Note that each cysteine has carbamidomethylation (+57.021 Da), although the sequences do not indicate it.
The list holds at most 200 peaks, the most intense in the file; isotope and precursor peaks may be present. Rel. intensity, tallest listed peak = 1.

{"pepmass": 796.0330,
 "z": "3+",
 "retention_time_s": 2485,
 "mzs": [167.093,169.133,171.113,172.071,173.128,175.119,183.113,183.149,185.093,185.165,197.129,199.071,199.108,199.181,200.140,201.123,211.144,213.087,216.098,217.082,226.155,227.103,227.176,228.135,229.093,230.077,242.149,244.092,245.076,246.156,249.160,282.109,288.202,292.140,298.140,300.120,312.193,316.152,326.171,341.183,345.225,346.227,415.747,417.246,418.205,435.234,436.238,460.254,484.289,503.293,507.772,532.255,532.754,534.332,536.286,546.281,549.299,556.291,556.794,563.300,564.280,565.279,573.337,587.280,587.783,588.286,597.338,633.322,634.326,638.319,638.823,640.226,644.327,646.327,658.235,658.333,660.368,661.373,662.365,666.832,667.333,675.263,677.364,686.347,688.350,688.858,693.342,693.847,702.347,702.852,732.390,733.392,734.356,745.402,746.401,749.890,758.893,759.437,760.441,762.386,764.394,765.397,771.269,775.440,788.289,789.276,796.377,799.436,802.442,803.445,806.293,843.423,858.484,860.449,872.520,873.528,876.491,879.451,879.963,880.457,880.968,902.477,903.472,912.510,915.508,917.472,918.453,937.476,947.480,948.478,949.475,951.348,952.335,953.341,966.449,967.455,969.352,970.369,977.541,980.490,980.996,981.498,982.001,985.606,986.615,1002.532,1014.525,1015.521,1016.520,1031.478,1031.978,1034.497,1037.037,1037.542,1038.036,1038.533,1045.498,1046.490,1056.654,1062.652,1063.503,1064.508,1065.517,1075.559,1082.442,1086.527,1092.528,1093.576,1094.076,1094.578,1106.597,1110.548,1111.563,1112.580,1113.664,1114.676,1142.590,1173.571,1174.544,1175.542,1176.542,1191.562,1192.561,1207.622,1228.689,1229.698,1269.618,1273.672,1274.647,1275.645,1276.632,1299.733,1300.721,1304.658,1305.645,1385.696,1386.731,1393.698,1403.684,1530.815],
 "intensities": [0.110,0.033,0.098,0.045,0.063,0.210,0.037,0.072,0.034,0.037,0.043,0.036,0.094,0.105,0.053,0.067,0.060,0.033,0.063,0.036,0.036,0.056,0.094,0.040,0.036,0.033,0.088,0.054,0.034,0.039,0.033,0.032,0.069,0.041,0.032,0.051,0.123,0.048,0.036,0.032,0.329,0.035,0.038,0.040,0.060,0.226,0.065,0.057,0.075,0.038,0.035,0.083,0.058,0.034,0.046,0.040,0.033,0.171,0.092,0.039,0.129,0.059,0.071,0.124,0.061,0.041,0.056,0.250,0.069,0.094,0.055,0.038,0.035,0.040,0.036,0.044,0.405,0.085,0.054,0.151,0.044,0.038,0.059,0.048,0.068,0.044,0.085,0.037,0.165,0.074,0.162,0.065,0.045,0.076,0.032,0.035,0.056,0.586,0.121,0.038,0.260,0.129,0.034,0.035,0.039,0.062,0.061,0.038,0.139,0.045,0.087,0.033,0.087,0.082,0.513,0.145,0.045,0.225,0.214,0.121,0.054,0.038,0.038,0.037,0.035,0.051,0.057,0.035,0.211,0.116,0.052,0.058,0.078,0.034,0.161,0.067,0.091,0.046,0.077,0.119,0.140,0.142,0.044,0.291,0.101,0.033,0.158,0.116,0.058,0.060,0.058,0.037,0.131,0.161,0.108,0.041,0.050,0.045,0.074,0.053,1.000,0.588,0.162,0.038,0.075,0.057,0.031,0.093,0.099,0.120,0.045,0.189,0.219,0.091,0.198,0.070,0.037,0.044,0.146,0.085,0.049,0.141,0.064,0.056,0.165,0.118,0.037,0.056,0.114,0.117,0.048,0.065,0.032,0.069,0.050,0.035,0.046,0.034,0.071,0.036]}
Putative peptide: NGGETSEMYLIQPSDSIEPYR (prob. 99%)
Modifications: none; Chemical formula: C102H156N26O38S; Error: -1.0 ppm; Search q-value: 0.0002; Measured neutral mass: 2385.077 Da
Assigned peaks: 172.071 b2, 175.119 y1, 229.093 b3, 244.092 internal GGE, 282.109 internal PSD-18, 298.140 internal DSI-18, 300.120 internal PSD, 316.152 internal DSI, 418.205 y3-17, 435.234 y3, 436.238 y3 iso1, 532.255 y9(2+), 532.754 y9(2+) iso1, 564.280 y4, 565.279 y4 iso1, 587.280 y10-18(2+), 587.783 y10-18(2+) iso1, 588.286 y10-18(2+) iso2, 658.235 b7-17, 675.263 b7, 677.364 y5, 764.394 y6, 765.397 y6 iso1, 788.289 b8-18, 789.276 b8-17, 806.293 b8, 951.348 b9-18, 952.335 b9-17, 953.341 b9-17 iso1, 966.449 y8, 967.455 y8 iso1, 969.352 b9, 1045.498 y9-18, 1063.503 y9, 1064.508 y9 iso1, 1065.517 y9 iso2, 1082.442 b10, 1174.544 y10-17, 1175.542 y10-17 iso1, 1176.542 y10-17 iso2, 1191.562 y10, 1192.561 y10 iso1, 1304.658 y11
Probable second peptide in the scan: GDFSNANNNDNIYSQVSEELR (3+), giving 288.202 y2, 417.246 y3, 633.322 y5, 732.390 y6, 860.449 y7, 947.480 y8, 1110.548 y9

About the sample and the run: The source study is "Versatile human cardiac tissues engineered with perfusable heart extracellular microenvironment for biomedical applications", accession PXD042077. Sample source (organism): Sus scrofa domesticus. Decellularized porcine heart extracellular matrix (HEM) hydrogel, used as a scaffold for engineered human cardiac tissues, was profiled by bottom-up proteomics. The design tests reproducibility across production batches from one donor (A#1–A#3) and across different donor hearts (A, B, C). The sample: material: decellularized heart extracellular matrix hydrogel. Protease: trypsin. Instrument used: Q Exactive HF. Fragmentation used: HCD.